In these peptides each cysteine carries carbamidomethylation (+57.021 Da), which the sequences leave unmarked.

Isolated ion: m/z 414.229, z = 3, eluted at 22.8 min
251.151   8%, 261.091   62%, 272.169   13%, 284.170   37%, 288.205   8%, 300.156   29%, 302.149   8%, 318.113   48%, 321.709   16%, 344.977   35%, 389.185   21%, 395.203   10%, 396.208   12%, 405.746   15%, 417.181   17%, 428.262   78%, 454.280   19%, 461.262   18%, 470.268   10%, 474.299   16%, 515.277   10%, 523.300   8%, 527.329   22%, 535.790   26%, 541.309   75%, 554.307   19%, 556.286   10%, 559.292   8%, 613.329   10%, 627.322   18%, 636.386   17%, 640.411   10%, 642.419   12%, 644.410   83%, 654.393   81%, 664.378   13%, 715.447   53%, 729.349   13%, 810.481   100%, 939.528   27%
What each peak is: 284.170 is y2 | 454.280 is y4 | 541.309 is y5 | 654.393 is y6 | 810.481 is y8 | 405.746 is y8^2 | 939.528 is y9 | 470.268 is y9^2 | 535.790 is y10^2 | 302.149 is b3 | 523.300 is y5-18 | 636.386 is y6-18 | 461.262 is y9-18^2 | 251.151 is internal LH | 261.091 is internal ME | 318.113 is internal MEG | 395.203 is internal SGLH | 417.181 is internal VMEG
Peptide matches:
1. AVMEGVLSGLHK | 0.99
Modified residues: none
Monoisotopic mass: 1239.6645 Da
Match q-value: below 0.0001
Measured neutral mass: 1239.665 Da
Order not shown by the fragments: A1-V2, G5-V6, G9-L10, H11-K12

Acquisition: In terms of species, the sample is from Myxococcus xanthus. Digestion enzyme: trypsin. The fragmentation method was HCD, and the measurements were made on Orbitrap Exploris 480.